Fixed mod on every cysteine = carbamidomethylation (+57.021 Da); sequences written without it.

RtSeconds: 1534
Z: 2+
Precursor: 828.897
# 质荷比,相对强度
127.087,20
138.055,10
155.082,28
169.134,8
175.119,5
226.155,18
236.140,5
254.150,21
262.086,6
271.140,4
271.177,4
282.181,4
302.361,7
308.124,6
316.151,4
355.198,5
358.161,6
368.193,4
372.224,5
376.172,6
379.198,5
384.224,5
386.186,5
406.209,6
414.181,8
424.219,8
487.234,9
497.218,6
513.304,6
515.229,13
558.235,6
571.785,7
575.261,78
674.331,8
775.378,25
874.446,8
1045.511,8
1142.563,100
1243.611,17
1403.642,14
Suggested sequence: GPVCTPGNVTVPCE[Methyl]R
Reliability: 90%
Other contenders: nothing close
Modified residues: methylation on E14
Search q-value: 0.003
Fragment assignments:
1142.563  y10
575.261  y4
155.082  b2
775.378  y6
254.150  b3
127.087  a2
226.155  a3
1243.611  y11
1403.642  y12
515.229  b5
487.234  a5
414.181  b4
674.331  y5
874.446  y7
1045.511  y9
571.785  y10^2+
262.086  internal CT
558.235  y4-17
497.218  b5-18
386.186  a4
175.119  y1
236.140  b3-18
271.140  internal GNV
368.193  internal PGNV

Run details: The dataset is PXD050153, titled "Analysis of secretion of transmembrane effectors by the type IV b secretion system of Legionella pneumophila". Derived from Legionella pneumophila. Digestion protease: trypsin. Fragmentation was carried out by HCD, with Q Exactive as the instrument.